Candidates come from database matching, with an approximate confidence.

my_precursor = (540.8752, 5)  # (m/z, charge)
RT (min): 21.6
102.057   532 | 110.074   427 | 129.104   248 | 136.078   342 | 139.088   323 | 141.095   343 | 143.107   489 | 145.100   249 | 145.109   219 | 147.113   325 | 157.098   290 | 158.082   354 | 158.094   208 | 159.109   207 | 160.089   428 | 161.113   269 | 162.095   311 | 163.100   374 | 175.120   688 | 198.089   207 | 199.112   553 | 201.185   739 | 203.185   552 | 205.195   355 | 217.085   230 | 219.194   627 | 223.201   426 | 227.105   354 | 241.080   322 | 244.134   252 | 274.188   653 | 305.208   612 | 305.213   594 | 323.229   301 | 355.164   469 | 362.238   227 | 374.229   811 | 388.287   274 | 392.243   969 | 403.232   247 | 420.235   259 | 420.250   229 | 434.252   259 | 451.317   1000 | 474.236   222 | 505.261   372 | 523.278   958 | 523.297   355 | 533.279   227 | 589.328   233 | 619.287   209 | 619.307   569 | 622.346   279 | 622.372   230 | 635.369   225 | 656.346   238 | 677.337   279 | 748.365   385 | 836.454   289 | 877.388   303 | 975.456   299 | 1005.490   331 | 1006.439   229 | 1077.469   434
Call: [+304.2054]-SMVNTK[+304.2054]PEQAEEESEEVR
Conf.: very high
Close rivals: none found
Formula: C98[13C]14H186N30[15N]2O42S; Theoretical neutral mass: 2699.3533 Da; Error: -5.1 ppm; Explained intensity: 28%; Backbone bonds with an ion: 11 of 17; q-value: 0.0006; Taxon: Felis catus; Observed mass: 2699.340 Da; Residues the ladder does not order: N4-K6, P7-Q9, S14-E15
Assigned peaks: 392.243 -> b1 | 523.278 -> b2 | 175.120 -> y1 | 274.188 -> y2 | 305.213 -> tag ion | 619.307 -> y5 | 102.057 -> imm E | 1077.469 -> y9 | 877.388 -> y7 | 622.346 -> b3 | 403.232 -> y3 | 1006.439 -> y8 | 635.369 -> b6++ | 158.094 -> y1-NH3

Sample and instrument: In terms of species, the sample is from Felis catus. Peptides were generated by digestion with trypsin. What were the spectra measured on? TripleTOF 5600.